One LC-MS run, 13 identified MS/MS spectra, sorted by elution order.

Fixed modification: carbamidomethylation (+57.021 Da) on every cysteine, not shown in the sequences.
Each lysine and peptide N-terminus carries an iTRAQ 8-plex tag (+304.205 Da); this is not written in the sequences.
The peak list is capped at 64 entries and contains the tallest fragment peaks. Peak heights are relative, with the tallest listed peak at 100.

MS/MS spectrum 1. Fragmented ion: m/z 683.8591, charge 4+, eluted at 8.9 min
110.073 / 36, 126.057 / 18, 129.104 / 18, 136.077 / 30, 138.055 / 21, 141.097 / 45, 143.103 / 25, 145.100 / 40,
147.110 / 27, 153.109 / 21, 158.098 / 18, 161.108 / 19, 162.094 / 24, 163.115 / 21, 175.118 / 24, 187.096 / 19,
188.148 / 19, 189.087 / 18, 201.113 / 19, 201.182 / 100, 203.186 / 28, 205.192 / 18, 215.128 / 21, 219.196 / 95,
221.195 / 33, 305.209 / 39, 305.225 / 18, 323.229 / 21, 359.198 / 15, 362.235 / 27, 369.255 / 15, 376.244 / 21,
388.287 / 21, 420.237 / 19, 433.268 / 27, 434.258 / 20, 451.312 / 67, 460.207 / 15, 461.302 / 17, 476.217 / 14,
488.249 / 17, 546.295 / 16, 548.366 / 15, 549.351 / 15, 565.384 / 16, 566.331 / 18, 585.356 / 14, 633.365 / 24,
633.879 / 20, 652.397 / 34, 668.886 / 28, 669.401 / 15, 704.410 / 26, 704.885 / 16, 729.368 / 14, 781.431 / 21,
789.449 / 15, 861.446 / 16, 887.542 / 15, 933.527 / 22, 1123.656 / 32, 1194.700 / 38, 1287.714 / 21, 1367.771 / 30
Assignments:
m/z 305.209: whole tag
m/z 369.255: b1++
m/z 451.312: y1+
m/z 633.365: b7++
m/z 652.397: y3+
m/z 668.886: b8++
m/z 704.410: b9++
m/z 781.431: y4+
m/z 1123.656: b5+
m/z 1194.700: b6+
Candidates:
- KGEEAAAAAAEGGTEESNK, probability 99%
Bond coverage: 9 of 18 | Protein: HMA domain-containing protein (Ahy_B03g063996, A0A444ZZ03)

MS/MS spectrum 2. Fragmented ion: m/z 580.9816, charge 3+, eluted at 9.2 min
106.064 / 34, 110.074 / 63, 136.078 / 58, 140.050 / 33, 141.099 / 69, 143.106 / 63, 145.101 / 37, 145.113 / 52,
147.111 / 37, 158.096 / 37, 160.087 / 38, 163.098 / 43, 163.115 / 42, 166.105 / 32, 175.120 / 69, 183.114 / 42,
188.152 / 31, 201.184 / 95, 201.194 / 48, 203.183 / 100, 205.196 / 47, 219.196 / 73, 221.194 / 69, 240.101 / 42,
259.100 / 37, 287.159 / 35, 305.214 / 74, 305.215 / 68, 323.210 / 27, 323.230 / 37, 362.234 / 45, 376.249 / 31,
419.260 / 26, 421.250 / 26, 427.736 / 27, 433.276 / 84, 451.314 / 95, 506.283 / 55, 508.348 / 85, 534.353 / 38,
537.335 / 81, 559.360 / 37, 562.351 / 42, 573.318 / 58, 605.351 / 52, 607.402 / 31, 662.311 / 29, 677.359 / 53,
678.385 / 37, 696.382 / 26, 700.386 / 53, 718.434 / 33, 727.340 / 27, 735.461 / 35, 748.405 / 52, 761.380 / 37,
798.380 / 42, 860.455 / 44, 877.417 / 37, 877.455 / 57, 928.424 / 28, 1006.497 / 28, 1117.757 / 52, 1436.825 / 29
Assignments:
m/z 305.214: whole tag
m/z 362.234: b1+
m/z 451.314: y1+
m/z 508.348: y2+
m/z 534.353: a3+
m/z 562.351: b3+
m/z 607.402: y3+
m/z 718.434: y4-NH3+
m/z 735.461: y4+
m/z 748.405: b5+
m/z 877.455: b6+
m/z 1006.497: b7+
Candidates:
- GSLDAEEQVGK, probability 99%
Bond coverage: 8 of 10 | Protein: Uncharacterized protein (Ahy_B10g105056, A0A444X716)

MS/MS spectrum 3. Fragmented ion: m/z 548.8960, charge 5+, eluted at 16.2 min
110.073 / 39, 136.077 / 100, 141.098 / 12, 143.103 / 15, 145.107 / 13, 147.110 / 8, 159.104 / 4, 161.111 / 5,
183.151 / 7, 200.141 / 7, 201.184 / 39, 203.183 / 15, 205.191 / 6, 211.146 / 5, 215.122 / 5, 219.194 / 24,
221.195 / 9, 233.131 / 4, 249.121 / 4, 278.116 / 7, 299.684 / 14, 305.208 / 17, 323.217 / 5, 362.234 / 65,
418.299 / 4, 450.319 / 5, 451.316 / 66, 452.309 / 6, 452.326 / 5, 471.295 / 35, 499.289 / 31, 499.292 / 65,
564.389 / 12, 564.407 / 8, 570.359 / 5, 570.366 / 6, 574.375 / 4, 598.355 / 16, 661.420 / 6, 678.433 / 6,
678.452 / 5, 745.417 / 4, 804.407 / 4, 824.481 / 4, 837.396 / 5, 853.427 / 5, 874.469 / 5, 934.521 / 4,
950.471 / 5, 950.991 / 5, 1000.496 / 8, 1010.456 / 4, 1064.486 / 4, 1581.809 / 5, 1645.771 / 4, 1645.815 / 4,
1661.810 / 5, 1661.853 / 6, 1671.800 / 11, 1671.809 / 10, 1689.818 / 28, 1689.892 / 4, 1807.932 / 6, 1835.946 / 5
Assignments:
m/z 110.073: Imm-H
m/z 136.077: Imm-Y
m/z 299.684: b3++
m/z 362.234: b1+
m/z 451.316: y1+
m/z 471.295: a2+
m/z 499.292: b2+
m/z 564.407: y2+
m/z 570.366: a3+
m/z 598.355: b3+
m/z 661.420: y3-NH3+
m/z 678.452: y3+
m/z 745.417: b4+
m/z 824.481: y4-NH3+
m/z 874.469: b5+
m/z 950.471: b14++
m/z 1671.809: b12-H2O+
m/z 1689.818: b12+
Candidates:
- GHVFEEM(ox)QRPGTPLYNIK, probability 98%
Bond coverage: 10 of 17

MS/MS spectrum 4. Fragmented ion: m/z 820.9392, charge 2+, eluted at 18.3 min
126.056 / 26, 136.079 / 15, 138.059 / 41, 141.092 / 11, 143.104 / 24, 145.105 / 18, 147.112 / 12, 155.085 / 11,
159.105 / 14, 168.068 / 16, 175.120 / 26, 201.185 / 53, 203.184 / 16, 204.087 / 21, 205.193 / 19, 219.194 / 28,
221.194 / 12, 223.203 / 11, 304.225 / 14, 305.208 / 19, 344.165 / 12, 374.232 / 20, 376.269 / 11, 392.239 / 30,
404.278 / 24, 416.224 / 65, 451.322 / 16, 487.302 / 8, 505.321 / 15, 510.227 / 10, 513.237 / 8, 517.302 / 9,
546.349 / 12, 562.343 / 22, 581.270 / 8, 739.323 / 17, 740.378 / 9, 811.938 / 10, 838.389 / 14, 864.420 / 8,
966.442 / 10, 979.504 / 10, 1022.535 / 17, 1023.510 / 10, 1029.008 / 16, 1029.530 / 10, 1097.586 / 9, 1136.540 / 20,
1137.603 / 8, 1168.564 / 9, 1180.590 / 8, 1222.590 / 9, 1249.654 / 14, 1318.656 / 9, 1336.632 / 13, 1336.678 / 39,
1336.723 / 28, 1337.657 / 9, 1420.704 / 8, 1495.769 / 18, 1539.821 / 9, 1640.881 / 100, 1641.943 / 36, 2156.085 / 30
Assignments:
m/z 175.120: y1+
m/z 305.208: whole tag
m/z 392.239: b1+
m/z 487.302: b2-H2O+
m/z 505.321: b2+
m/z 510.227: y4+
m/z 562.343: b3+
m/z 581.270: y5+
m/z 739.323: y7+
m/z 811.938: precursor-H2O++
m/z 838.389: y8+
m/z 966.442: y9+
m/z 1136.540: y11+
m/z 1249.654: y12+
Candidates:
- SLGLQVSAAGYDR, probability 90%
Bond coverage: 9 of 12 | Protein: dihydrolipoyl dehydrogenase (Ahy_A01g001063, A0A445ELZ8)

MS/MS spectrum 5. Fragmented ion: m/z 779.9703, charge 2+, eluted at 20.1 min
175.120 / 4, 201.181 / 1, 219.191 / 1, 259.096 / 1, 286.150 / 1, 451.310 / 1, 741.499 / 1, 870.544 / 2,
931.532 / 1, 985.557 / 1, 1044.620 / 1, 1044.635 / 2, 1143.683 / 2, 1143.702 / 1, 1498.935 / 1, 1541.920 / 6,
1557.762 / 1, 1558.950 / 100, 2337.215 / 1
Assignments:
m/z 175.120: y1+
m/z 286.150: y2-NH3+
m/z 741.499: y6+
m/z 870.544: y7+
m/z 985.557: y8+
m/z 1044.635: b6+
m/z 1143.702: b7+
m/z 1558.950: precursor+
Candidates:
- IRDEILVIQR, probability 90%
Bond coverage: 6 of 9 | Protein: Uncharacterized protein (Ahy_B03g062802, A0A444ZVR5)

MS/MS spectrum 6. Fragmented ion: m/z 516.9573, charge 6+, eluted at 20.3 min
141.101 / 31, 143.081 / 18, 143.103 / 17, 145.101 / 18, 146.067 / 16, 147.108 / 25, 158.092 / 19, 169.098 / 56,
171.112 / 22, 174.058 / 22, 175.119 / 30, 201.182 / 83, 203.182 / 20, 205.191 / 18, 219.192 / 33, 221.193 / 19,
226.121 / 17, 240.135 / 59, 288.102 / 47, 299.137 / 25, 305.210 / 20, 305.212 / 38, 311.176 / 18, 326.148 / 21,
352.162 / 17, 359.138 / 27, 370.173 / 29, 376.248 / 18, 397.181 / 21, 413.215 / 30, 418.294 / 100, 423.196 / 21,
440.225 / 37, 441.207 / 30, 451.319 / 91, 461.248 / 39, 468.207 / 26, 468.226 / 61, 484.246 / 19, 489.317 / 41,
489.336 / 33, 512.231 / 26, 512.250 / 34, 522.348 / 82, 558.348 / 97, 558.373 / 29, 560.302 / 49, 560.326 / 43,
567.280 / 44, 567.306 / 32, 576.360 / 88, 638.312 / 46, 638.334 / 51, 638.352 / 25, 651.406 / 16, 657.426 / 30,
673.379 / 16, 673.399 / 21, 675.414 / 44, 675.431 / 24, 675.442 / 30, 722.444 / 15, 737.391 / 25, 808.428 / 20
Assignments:
m/z 226.121: int PAG
m/z 240.135: int AAP
m/z 299.137: int PSGG
m/z 305.212: whole tag
m/z 370.173: int PSGGA
m/z 397.181: int PAGGGG
m/z 418.294: b1+
m/z 441.207: int PSGGAA
m/z 451.319: y1+
m/z 489.336: b2+
m/z 522.348: y2+
m/z 558.348: b3-H2O+
m/z 576.360: b3+
m/z 651.406: y3+
m/z 657.426: b4-H2O+
m/z 675.431: b4+
m/z 722.444: y4+
Candidates:
- LASVPAGGGGAVAVAAAPSGGAAAPAAAEAK, probability 90%
Bond coverage: 8 of 30

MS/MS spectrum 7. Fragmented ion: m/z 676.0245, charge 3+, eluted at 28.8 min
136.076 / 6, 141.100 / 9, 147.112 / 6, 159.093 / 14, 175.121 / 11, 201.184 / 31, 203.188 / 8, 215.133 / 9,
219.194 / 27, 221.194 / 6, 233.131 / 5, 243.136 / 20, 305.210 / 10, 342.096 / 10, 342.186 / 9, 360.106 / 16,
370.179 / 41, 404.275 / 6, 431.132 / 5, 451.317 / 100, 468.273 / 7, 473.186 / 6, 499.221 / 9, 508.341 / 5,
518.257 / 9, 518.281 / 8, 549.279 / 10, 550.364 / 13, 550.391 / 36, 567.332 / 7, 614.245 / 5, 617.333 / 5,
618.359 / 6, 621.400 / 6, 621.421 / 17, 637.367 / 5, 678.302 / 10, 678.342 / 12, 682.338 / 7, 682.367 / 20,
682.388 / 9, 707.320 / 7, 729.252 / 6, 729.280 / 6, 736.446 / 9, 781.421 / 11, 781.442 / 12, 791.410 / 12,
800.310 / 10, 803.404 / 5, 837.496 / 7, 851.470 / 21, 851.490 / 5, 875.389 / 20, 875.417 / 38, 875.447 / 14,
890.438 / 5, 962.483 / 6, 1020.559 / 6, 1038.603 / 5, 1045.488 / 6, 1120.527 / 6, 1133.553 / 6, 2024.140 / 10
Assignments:
m/z 136.076: Imm-Y
m/z 175.121: y1+
m/z 305.210: whole tag
m/z 468.273: b1+
m/z 567.332: b2+
m/z 682.367: b3+
m/z 707.320: y6+
m/z 781.442: b4+
m/z 875.417: y8+
m/z 1020.559: b7-H2O+
Candidates:
- YVDVISGLPANTSTER, probability 90%
Bond coverage: 7 of 15 | Protein: Abscisic acid receptor (Ahy_B01g051485, A0A445ALZ2)

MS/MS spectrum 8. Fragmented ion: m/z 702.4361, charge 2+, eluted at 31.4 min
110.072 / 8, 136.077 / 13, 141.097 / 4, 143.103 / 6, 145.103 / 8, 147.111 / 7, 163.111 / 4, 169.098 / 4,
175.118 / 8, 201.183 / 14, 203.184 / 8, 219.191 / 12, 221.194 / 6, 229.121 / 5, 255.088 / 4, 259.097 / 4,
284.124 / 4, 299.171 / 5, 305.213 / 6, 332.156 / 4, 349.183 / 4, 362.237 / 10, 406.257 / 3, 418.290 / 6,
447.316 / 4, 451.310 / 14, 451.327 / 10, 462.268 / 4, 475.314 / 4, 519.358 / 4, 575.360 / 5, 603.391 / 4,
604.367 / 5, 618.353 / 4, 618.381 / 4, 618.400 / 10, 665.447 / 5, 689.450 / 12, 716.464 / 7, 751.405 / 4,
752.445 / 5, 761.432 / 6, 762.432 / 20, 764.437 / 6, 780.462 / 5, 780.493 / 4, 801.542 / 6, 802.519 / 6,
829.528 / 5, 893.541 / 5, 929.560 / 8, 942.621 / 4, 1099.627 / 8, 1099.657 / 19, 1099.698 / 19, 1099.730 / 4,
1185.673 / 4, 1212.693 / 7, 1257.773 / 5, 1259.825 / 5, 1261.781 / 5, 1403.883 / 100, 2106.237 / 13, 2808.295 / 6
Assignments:
m/z 175.118: y1+
m/z 305.213: whole tag
m/z 332.156: y3-NH3+
m/z 349.183: y3+
m/z 362.237: b1+
m/z 447.316: a2+
m/z 462.268: y4+
m/z 475.314: b2+
m/z 575.360: y5+
m/z 716.464: b4+
m/z 929.560: y8+
m/z 942.621: b6+
m/z 1403.883: precursor+
Candidates:
- GIQIILISSR, probability 90%
Bond coverage: 7 of 9

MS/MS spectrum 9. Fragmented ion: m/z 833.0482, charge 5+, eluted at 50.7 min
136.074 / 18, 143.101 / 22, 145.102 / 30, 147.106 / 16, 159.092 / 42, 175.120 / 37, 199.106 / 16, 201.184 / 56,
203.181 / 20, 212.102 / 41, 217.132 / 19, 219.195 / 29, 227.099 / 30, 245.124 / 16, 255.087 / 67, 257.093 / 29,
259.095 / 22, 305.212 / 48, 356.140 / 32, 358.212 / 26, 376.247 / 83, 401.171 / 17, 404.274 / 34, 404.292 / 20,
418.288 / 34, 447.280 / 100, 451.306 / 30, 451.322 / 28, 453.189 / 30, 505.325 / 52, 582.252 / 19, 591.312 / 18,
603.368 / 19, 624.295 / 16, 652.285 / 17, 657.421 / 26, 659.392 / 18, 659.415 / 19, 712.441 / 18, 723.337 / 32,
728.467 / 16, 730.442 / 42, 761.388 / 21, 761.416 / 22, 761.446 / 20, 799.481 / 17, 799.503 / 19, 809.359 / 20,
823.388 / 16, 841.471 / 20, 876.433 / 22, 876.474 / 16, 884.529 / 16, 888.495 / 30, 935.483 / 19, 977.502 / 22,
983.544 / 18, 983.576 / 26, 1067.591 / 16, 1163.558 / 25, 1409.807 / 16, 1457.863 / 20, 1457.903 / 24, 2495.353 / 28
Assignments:
m/z 305.212: whole tag
m/z 358.212: int PFL
m/z 376.247: b1+
m/z 447.280: b2+
m/z 451.322: y1+
m/z 591.312: y7++
m/z 657.421: b4+
m/z 712.441: y3+
m/z 728.467: b5+
m/z 730.442: int APEK
m/z 761.388: y10-NH3++
m/z 799.503: b6+
m/z 841.471: y4+
m/z 1067.591: b15-H2O++
m/z 1457.903: b9+
Candidates:
- AAPIAAPEKPPEEELNPFLIFPNPEENFK, probability 90%
Bond coverage: 10 of 28

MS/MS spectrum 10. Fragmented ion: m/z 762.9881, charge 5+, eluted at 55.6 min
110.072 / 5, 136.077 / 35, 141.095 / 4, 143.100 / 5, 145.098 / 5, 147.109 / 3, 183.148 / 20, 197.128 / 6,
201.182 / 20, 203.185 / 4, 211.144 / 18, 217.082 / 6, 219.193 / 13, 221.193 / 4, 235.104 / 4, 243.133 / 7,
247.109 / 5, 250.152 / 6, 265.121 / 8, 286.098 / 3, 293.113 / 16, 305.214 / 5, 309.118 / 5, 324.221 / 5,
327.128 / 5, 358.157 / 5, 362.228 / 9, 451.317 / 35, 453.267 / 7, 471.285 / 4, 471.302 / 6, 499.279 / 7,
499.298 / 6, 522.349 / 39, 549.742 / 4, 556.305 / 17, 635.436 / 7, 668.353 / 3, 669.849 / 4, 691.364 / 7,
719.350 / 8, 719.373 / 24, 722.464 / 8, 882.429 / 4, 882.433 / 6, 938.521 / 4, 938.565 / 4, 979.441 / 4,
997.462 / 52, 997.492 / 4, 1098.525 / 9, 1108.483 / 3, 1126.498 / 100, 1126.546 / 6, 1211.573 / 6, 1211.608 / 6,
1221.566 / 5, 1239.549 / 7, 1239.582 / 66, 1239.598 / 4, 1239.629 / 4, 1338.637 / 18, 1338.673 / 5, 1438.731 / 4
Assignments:
m/z 110.072: Imm-H
m/z 136.077: Imm-Y
m/z 183.148: int PI-CO
m/z 197.128: int VP
m/z 211.144: int PI
m/z 217.082: int TD
m/z 243.133: int EL
m/z 250.152: b2++
m/z 293.113: int YE
m/z 305.214: whole tag
m/z 358.157: int DEL
m/z 362.228: b1+
m/z 451.317: y1+
m/z 453.267: int PIIE
m/z 471.302: a2+
m/z 499.298: b2+
m/z 522.349: y2+
m/z 556.305: b3+
m/z 635.436: y3+
m/z 668.353: int PIIENT
m/z 669.849: b9++
m/z 719.373: b4+
m/z 722.464: y4+
m/z 882.433: b5+
m/z 979.441: b6-H2O+
m/z 997.462: b6+
m/z 1108.483: b7-H2O+
m/z 1126.498: b7+
m/z 1221.566: b8-H2O+
m/z 1239.598: b8+
m/z 1338.673: b9+
Candidates:
- GHGYYDELVVPIIENTAYEYELTDSLAK, probability 90%
Bond coverage: 13 of 27

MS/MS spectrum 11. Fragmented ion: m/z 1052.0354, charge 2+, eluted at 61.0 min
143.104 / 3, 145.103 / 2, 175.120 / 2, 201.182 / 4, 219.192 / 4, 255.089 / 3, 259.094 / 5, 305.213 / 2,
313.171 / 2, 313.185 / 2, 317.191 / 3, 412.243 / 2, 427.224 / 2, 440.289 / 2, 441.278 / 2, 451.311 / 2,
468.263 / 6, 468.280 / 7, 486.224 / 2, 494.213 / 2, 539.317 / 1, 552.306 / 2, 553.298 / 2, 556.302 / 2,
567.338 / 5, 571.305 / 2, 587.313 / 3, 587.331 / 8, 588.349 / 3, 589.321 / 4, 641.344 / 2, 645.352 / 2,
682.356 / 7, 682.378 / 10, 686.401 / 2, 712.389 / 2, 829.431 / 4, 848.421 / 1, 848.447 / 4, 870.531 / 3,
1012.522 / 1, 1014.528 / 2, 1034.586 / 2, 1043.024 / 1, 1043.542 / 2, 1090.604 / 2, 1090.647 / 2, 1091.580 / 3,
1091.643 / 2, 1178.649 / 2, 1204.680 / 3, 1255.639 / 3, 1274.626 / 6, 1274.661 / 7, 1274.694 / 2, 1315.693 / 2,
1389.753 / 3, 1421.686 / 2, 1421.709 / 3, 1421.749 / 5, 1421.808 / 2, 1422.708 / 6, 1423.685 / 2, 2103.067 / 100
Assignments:
m/z 175.120: y1+
m/z 305.213: whole tag
m/z 440.289: a1+
m/z 468.280: b1+
m/z 494.213: y4+
m/z 567.338: b2+
m/z 682.378: b3+
m/z 829.431: b4+
m/z 848.447: y7+
m/z 1043.024: precursor-H2O++
m/z 1043.542: precursor-NH3++
m/z 1255.639: b8+
m/z 1274.661: y11+
m/z 1421.709: y12+
m/z 2103.067: precursor+
Candidates:
- YVDFPITDILQMMGR, probability 99%
Bond coverage: 7 of 14

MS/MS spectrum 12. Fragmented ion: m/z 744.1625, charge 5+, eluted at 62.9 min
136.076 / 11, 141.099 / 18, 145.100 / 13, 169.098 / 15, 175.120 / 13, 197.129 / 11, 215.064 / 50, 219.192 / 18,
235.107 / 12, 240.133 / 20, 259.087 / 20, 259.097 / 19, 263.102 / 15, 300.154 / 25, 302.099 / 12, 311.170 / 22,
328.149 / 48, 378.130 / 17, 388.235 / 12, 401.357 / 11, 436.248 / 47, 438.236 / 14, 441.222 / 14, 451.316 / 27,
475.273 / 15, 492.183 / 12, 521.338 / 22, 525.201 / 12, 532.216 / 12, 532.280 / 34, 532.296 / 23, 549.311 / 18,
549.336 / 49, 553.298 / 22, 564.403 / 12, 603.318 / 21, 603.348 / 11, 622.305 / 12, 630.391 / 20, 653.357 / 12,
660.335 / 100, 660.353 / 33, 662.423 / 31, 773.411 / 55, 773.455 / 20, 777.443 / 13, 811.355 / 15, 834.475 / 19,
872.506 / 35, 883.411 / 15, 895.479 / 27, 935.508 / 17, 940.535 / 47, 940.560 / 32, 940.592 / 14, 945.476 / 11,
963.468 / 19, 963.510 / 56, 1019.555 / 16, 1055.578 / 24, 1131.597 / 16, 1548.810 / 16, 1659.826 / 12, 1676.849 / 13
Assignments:
m/z 175.120: y1+
m/z 240.133: int PAA
m/z 302.099: int DGE
m/z 311.170: int PAAA
m/z 378.130: int DFD
m/z 388.235: y4+
m/z 436.248: b1+
m/z 521.338: a2+
m/z 532.280: y6+
m/z 549.336: b2+
m/z 553.298: int PAAALE
m/z 603.318: y7+
m/z 660.335: y8+
m/z 662.423: b3+
m/z 773.411: y9+
m/z 777.443: b4+
m/z 834.475: b5+
m/z 872.506: y10+
m/z 935.508: a6+
m/z 963.468: y19-H2O++
m/z 963.510: b6+
m/z 1019.555: y11+
m/z 1131.597: b8+
Candidates:
- MLIDGEPAAALEEEATDFDFDLFVIGAGSGGVR, probability 90%
Bond coverage: 15 of 32

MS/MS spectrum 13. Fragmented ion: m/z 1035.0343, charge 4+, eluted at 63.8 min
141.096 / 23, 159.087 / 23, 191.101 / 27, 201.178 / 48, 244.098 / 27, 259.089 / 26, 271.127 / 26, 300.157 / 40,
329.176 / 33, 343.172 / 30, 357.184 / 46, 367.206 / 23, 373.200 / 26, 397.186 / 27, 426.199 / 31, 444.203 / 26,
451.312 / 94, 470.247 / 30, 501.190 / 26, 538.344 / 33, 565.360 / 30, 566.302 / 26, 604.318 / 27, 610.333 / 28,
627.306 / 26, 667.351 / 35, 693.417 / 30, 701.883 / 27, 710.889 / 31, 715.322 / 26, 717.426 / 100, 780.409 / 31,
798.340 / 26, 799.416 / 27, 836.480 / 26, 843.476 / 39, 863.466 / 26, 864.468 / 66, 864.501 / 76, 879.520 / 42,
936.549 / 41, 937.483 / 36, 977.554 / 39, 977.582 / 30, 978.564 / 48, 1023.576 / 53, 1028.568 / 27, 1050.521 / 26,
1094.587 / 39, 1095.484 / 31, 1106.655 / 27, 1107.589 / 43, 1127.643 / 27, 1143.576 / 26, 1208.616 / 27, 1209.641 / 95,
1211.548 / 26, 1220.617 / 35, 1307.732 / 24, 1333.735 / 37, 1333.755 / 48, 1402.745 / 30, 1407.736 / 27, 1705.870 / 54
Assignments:
m/z 300.157: int IDA
m/z 451.312: y1+
m/z 565.360: y2+
m/z 693.417: y3+
m/z 717.426: b4+
m/z 864.501: b5+
m/z 879.520: y5+
m/z 936.549: y6+
m/z 977.582: b6+
m/z 1023.576: y7+
m/z 1307.732: y10+
m/z 1333.735: b9+
m/z 1402.745: y25++
Candidates:
- GQNIFIENLSLDGALIIDAVDNAEVNASGSVQNK, probability 90%
Bond coverage: 11 of 33

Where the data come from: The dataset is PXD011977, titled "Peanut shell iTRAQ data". Organism(s): Arachis hypogaea. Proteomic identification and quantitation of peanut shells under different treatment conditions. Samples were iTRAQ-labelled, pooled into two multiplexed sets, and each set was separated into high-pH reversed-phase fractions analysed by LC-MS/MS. The sample: run type: fraction series; material: shell; extract: high-pH reversed-phase peptide fraction; itraq channels: mixed treatment conditions. Proteolysis was carried out with trypsin. Tandem mass spectra were obtained on TripleTOF 5600.